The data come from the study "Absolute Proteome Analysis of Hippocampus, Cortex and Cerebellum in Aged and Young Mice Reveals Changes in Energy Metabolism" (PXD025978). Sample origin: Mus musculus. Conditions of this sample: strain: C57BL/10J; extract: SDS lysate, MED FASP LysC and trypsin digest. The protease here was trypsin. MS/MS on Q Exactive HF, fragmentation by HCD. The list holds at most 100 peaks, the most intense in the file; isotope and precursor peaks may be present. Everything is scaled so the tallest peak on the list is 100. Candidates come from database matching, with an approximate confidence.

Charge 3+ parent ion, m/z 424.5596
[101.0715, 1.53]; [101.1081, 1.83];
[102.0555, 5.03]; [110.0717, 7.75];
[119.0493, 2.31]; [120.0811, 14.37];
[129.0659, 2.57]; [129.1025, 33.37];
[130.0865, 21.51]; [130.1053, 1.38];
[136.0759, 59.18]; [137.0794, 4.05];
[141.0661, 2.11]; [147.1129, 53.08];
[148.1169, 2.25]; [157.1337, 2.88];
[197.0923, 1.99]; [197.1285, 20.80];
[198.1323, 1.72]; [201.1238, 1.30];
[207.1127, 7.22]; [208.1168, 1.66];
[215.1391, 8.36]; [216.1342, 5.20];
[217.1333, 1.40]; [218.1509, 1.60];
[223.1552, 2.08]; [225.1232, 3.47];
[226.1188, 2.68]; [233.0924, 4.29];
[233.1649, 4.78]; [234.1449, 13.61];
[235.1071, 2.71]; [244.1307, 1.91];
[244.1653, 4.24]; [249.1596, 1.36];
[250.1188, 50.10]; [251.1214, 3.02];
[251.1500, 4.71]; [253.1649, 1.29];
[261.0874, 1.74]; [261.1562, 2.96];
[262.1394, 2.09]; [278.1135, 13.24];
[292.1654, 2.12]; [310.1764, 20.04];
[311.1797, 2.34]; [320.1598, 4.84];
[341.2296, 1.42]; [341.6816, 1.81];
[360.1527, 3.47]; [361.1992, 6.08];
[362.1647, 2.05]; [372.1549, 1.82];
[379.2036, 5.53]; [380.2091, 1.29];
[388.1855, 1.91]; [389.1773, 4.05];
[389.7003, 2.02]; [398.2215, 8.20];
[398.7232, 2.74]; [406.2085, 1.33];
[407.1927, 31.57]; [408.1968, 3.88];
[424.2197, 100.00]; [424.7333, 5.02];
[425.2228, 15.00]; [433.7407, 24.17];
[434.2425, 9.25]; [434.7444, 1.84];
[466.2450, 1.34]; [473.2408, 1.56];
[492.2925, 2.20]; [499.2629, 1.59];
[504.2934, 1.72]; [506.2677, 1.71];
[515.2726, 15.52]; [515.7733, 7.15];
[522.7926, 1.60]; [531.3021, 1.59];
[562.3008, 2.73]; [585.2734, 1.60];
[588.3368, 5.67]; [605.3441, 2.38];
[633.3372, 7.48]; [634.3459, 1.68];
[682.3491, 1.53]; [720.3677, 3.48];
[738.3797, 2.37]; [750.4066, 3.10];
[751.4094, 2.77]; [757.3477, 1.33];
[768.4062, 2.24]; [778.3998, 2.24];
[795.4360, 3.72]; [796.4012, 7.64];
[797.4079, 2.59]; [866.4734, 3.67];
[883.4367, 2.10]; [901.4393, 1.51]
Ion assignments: 147.1129 is y1; 234.1449 is y2; 682.3491 is y5; 341.6816 is y5++; 795.4360 is y6; 398.2215 is y6++; 866.4734 is y7; 433.7407 is y7++; 515.2726 is y8++; 129.1025 is y1-H2O; 130.0865 is y1-NH3; 216.1342 is y2-H2O; 506.2677 is y8-H2O++; 225.1232 is b2-H2O; 388.1855 is b3-H2O; 102.0555 is a1; 215.1391 is a2; 341.2296 is ALR internal; 504.2934 is YALR internal; 562.3008 is LRYE internal; 101.1081 is immonium K; 136.0759 is immonium Y; 130.1053 is y1-H2O 13C; 137.0794 is immonium Y 13C; 148.1169 is y1 13C; 398.7232 is y6++ 13C; 434.2425 is y7++ 13C; 434.7444 is y7++ 13C2; 515.7733 is y8++ 13C
Peptide candidates:
1. ELYALRYESK, 99%
Elemental formula: C58H90N14O18; Monoisotopic mass: 1270.6558 Da; Error: +1.0 ppm; Cleavages seen: 6 of 9; From protein: Proteasome inhibitor PI31 subunit (Psmf1, Q8BHL8); Taxon: Mus musculus; Observed mass: 1270.657 Da; Stretches of unproven order: E1-L2, R6-E8